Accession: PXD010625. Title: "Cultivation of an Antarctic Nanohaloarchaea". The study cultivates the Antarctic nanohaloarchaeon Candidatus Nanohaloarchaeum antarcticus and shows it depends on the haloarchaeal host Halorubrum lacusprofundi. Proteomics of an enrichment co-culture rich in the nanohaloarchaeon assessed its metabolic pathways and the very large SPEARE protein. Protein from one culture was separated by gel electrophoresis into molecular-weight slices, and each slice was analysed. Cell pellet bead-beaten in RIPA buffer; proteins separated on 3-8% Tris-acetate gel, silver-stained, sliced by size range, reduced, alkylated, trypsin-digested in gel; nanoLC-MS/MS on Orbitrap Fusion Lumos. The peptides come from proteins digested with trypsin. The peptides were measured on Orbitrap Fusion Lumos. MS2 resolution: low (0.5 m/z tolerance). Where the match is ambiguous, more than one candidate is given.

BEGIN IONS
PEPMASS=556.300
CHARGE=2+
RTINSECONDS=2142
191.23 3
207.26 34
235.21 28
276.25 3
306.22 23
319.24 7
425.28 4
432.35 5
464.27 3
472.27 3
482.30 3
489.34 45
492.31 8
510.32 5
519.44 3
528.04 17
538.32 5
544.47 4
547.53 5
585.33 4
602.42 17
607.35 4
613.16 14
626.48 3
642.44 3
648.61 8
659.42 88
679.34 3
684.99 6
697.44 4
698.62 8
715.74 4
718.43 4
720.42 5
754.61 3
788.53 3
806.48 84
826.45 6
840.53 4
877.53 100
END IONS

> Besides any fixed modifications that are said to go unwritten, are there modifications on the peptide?
No modification to report.

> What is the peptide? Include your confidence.
#1 SFAFGIGIGSR	confident

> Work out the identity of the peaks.
877.53 y9, 659.42 y7, 806.48 y8, 489.34 y5, 207.26 a2, 235.21 b2, 306.22 b3, 602.42 y6, 492.31 b5-H2O, 319.24 y3, 432.35 y4, 510.32 b5, 547.53 prec-H2O++, 585.33 y6-NH3, 425.28 a4, 788.53 y8-H2O, 482.30 a5, 472.27 y5-NH3, 642.44 y7-NH3